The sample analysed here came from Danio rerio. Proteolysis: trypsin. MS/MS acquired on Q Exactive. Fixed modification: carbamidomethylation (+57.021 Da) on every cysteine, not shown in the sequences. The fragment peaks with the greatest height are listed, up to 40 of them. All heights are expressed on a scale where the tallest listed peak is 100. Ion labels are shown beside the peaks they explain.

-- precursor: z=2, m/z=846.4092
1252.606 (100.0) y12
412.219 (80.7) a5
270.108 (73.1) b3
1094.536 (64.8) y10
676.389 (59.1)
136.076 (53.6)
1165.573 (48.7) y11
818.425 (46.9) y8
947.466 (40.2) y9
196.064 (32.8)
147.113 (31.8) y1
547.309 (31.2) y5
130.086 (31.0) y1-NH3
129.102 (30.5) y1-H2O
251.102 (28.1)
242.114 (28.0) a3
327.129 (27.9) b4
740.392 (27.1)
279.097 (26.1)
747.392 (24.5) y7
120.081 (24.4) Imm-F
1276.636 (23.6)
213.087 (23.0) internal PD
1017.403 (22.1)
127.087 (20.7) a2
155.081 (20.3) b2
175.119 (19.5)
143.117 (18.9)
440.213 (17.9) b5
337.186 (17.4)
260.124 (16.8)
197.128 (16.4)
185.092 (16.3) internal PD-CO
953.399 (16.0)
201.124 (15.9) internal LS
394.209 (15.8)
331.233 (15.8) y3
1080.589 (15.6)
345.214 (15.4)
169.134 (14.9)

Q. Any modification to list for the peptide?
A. No, none.

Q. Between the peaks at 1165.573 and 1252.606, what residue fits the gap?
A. Difference 87.033, in line with serine (S) (residue mass 87.032).

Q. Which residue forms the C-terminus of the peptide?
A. Lysine, written K.

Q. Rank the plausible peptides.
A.
- GPDGLSAFEAAESEAIK (confidence 99%)